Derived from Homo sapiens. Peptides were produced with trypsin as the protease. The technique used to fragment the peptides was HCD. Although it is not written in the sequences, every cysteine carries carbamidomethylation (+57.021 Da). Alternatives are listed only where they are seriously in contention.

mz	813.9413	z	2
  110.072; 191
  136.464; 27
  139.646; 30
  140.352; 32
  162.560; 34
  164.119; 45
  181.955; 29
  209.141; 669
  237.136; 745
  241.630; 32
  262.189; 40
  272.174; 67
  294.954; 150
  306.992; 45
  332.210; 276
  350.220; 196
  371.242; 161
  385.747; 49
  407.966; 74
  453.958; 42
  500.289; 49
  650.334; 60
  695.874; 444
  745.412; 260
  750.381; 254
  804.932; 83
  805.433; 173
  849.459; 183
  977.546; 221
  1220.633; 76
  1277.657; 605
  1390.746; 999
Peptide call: HVLGQDKVSYEVPR
Reliability: 99%
Modifications: none | Calculated mass: 1625.8526 Da | Explained intensity: 90% | Protein: Protein-arginine deiminase type-3 (PADI3, Q9ULW8) | Organism: Homo sapiens
Peak labels:
  110.072 imm(H)
  209.141 a2
  237.136 b2
  272.174 y2
  332.210 b3-H2O
  350.220 b3
  371.242 y3
  500.289 y4
  650.334 b6
  695.874 y12(2+)
  745.412 y13(2+)
  750.381 y6
  804.932 precursor-H2O(2+)
  805.433 precursor-NH3(2+)
  849.459 y7
  977.546 y8
  1220.633 y10
  1277.657 y11
  1390.746 y12